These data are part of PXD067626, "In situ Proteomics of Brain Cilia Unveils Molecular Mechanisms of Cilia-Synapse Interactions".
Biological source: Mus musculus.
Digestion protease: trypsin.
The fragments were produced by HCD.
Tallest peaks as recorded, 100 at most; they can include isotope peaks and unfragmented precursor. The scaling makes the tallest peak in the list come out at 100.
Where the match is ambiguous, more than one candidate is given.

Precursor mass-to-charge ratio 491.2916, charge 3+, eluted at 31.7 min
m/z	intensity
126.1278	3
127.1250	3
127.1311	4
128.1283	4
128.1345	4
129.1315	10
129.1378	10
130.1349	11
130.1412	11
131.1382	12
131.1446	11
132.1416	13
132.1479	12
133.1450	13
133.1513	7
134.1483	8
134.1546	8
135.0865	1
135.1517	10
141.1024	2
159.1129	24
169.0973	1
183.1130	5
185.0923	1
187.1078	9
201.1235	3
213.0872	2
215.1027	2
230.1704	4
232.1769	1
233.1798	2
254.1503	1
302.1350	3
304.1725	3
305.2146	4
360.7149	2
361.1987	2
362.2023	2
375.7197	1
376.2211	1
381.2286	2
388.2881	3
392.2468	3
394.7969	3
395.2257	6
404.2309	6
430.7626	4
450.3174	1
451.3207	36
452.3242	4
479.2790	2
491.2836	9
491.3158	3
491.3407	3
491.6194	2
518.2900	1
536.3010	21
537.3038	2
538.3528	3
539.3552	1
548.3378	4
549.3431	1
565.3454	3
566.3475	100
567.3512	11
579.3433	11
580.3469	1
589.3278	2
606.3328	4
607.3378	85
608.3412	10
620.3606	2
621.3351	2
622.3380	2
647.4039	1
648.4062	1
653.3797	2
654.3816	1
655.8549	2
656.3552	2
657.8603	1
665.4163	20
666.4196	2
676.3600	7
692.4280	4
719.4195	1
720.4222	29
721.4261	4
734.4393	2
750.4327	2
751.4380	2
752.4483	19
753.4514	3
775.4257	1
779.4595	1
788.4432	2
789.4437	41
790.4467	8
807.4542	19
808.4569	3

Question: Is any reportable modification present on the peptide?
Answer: Yes. The peptide carries the following: a TMTpro tag on the N-terminus and a TMTpro tag on K9.

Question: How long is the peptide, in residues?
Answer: Residue count: 9.

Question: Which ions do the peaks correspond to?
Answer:
| m/z | ion |
|---|---|
| 126.1278 | tag reporter |
| 127.1250 | tag reporter |
| 127.1311 | tag reporter |
| 128.1283 | tag reporter |
| 128.1345 | tag reporter |
| 129.1315 | tag reporter |
| 129.1378 | tag reporter |
| 130.1349 | tag reporter |
| 130.1412 | tag reporter |
| 131.1382 | tag reporter |
| 131.1446 | tag reporter |
| 132.1416 | tag reporter |
| 132.1479 | tag reporter |
| 133.1450 | tag reporter |
| 133.1513 | tag reporter |
| 134.1483 | tag reporter |
| 134.1546 | tag reporter |
| 135.1517 | tag reporter |
| 159.1129 | internal SV-CO |
| 169.0973 | internal SV-H2O |
| 183.1130 | internal LS-H2O |
| 187.1078 | internal SV |
| 201.1235 | internal LS |
| 215.1027 | internal VD |
| 302.1350 | internal SVD |
| 305.2146 | whole tag |
| 392.2468 | b1 |
| 451.3207 | y1 |
| 452.3242 | y1+i |
| 479.2790 | b2 |
| 518.2900 | b3-H2O |
| 536.3010 | b3 |
| 537.3038 | b3+i |
| 548.3378 | y2-H2O |
| 549.3431 | y2-H2O+i |
| 566.3475 | y2 |
| 567.3512 | y2+i |
| 579.3433 | a4 |
| 580.3469 | a4+i |
| 589.3278 | b4-H2O |
| 607.3378 | b4 |
| 608.3412 | b4+i |
| 647.4039 | y3-H2O |
| 665.4163 | y3 |
| 666.4196 | y3+i |
| 692.4280 | a5 |
| 720.4222 | b5 |
| 721.4261 | b5+i |
| 734.4393 | y4-H2O |
| 752.4483 | y4 |
| 753.4514 | y4+i |
| 779.4595 | a6 |
| 789.4437 | b6-H2O |
| 790.4467 | b6-H2O+i |
| 807.4542 | b6 |
| 808.4569 | b6+i |

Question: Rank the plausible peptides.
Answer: [+304.2071]-SSGALSVDK[+304.2071] (high)

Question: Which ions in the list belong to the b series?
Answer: b1, b2, b3, b4, b5 and b6.

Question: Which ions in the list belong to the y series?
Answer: y1, y2, y3 and y4.